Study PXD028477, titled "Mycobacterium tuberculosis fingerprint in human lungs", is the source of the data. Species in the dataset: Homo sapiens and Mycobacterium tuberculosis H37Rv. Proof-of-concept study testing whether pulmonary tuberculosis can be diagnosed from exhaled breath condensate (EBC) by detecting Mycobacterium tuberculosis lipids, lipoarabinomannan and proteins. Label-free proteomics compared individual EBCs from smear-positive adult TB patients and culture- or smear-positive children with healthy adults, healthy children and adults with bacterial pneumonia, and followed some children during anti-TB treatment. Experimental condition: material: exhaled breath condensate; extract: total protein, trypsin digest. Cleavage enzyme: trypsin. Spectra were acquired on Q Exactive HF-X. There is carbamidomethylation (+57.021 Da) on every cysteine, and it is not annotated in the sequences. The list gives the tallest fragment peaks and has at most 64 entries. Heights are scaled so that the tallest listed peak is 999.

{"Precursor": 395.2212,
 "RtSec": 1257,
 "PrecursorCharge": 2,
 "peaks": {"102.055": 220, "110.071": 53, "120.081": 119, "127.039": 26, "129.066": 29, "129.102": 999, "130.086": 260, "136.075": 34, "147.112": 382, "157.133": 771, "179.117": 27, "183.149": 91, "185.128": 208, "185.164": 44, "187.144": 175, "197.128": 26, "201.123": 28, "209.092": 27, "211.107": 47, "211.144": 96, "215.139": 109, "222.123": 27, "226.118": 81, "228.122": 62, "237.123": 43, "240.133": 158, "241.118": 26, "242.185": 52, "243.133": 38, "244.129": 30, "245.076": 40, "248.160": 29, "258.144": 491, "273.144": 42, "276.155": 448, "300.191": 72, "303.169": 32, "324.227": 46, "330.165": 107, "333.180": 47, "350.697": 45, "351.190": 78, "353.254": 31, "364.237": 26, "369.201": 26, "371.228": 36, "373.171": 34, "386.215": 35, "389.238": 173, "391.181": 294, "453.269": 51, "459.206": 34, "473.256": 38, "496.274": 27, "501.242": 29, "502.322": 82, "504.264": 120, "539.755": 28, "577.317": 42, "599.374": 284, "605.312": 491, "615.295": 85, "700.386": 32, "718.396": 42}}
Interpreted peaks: {"y1 +K": 147.112, "y2 +E": 276.155, "y3 +D": 391.181, "y4 +I": 504.264, "y5 +T": 605.312, "y6 +L": 718.396, "b2 +AL": 185.128, "y1-H2O": 129.102, "y1-NH3": 130.086, "y2-H2O": 258.144, "y3-H2O": 373.171, "y6-H2O": 700.386, "y6-H2O^2": 350.697, "y6-NH3^2": 351.190, "b5-H2O": 496.274, "a2": 157.133, "precursor-H2O^2": 386.215, "internal LT-CO": 187.144, "internal LT-H2O": 197.128, "internal LT": 215.139, "internal DE": 245.076, "internal TID": 330.165, "internal TIDE": 459.206, "imm(E)": 102.055}
Possible identities: {"ALTIDEK": "99%"}
Modifications: none
Share of listed intensity explained: 70%
Species: Bos taurus
Precursor neutral mass: 788.428 Da
Order taken from the database: none